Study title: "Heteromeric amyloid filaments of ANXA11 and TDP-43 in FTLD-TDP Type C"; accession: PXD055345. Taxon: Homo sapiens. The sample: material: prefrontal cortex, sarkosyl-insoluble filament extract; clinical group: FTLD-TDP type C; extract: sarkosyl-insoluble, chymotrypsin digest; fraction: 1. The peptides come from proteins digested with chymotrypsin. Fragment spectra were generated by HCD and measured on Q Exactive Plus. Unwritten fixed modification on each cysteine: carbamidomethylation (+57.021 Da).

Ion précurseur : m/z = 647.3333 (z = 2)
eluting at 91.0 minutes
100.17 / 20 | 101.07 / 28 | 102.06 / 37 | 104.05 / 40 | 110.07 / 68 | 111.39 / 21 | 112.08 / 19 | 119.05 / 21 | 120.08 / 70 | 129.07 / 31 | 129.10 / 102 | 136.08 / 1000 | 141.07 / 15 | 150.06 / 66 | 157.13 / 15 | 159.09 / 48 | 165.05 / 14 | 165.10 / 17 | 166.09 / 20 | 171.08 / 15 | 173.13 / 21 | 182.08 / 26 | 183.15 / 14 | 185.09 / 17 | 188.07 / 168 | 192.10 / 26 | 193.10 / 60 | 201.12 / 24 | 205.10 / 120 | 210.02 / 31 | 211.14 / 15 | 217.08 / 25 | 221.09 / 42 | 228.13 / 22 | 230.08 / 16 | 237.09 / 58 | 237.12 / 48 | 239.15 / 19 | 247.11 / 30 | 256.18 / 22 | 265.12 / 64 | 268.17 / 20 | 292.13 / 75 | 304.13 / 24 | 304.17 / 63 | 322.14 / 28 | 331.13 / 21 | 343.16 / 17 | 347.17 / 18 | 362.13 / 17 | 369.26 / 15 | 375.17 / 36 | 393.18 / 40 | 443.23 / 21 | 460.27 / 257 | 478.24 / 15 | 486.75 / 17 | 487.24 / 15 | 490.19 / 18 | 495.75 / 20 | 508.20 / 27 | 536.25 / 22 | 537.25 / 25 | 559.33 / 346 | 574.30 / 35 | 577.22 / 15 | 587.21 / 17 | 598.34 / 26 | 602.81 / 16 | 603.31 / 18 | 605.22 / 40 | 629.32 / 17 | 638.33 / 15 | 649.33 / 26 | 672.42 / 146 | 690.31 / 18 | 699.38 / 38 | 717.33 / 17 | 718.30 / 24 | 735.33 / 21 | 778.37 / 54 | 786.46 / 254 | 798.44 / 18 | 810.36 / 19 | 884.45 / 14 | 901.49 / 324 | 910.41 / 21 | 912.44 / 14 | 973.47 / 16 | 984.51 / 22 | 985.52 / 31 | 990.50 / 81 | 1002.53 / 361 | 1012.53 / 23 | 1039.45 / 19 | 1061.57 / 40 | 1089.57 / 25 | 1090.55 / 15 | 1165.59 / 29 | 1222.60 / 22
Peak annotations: 101.07 -> a2 | 129.07 -> b2 | 136.08 -> Y immonium | 159.09 -> W immonium | 193.10 -> int. GY-CO | 205.10 -> y1 | 217.08 -> int. TD | 221.09 -> int. GY | 228.13 -> int. NL | 230.08 -> int. DN | 237.12 -> int. YT-CO | 247.11 -> int. YT-H2O | 256.18 -> int. VR | 265.12 -> int. YT | 292.13 -> b3 | 304.13 -> int. GYT-H2O | 304.17 -> y2 | 322.14 -> int. GYT | 331.13 -> int. TDN | 343.16 -> int. DNL | 369.26 -> int. LVR | 375.17 -> b4-H2O | 393.18 -> b4 | 443.23 -> y3-NH3 | 460.27 -> y3 | 486.75 -> b9-H2O++ | 487.24 -> b9-NH3++ | 490.19 -> b5-H2O | 495.75 -> b9++ | 508.20 -> b5 | 559.33 -> y4 | 574.30 -> y9-H2O++ | 602.81 -> y10-H2O++ | 603.31 -> y10-H2O++ M+1 | 605.22 -> b6-NH3 | 638.33 -> precursor-H2O++ | 672.42 -> y5 | 717.33 -> b7-H2O | 718.30 -> b7-NH3 | 735.33 -> b7 | 786.46 -> y6 | 901.49 -> y7 | 973.47 -> b9-NH3 | 990.50 -> b9 | 1002.53 -> y8 | 1061.57 -> a10 | 1089.57 -> b10 | 1165.59 -> y9
Call: AGYTDNLVRVW
Confidence: very strong
Mods: none | Formula: C59H88N16O17 | Precursor error: +0.5 ppm | Intensity explained: 73% | Backbone bonds with an ion: 9 of 10 | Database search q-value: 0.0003 | Protein: Small ribosomal subunit protein RACK1 (RACK1, P63244) | Location: 300-310 | Organism: Homo sapiens | Precursor neutral mass: 1292.652 Da | Residues the ladder does not order: A1-G2